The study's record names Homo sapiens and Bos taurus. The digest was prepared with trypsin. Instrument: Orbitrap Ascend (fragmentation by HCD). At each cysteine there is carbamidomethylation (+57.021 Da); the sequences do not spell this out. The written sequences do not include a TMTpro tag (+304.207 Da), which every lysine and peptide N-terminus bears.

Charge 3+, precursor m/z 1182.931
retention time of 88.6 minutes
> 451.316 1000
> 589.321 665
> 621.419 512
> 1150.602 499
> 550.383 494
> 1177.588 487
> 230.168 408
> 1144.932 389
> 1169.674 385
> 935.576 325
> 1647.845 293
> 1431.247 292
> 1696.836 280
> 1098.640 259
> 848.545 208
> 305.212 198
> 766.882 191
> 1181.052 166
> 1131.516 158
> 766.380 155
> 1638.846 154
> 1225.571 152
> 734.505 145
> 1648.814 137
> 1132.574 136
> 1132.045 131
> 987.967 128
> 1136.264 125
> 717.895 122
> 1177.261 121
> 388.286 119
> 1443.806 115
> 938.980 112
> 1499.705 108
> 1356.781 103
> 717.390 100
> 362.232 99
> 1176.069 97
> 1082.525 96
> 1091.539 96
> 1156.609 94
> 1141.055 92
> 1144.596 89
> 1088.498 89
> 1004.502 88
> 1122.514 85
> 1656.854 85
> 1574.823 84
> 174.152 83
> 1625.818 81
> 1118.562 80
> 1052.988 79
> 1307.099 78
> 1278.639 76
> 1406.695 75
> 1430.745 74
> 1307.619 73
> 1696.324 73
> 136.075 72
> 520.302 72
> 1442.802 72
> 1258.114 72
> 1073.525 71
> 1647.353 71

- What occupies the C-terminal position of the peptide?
  Lysine (K)

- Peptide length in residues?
  25 residues in total.

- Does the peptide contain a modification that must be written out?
  Yes. Modification list: phosphorylation on S4.

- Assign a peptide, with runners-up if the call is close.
  GGTS(ph)PAKEDANQEMSSVAYSNLAVK
Estimated probability: 0.99
Other contenders: n/a

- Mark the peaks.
  immonium Y 136.075; cleaved tag 305.212; b1 362.232; y1 451.316; b3 520.302; y2 550.383; b4-H3PO4 589.321; y3 621.419; b9-H3PO4++ 717.390; b9-H3PO4++ isotope 717.895; y4 734.505; b9++ 766.380; b9++ isotope 766.882; y5 848.545; y6 935.576; b14++ 1052.988; y7 1098.640; y8 1169.674; precursor-NH3+++ 1177.261; precursor-NH3+++ isotope 1177.588; y21++ 1430.745; y11 1442.802; y11 isotope 1443.806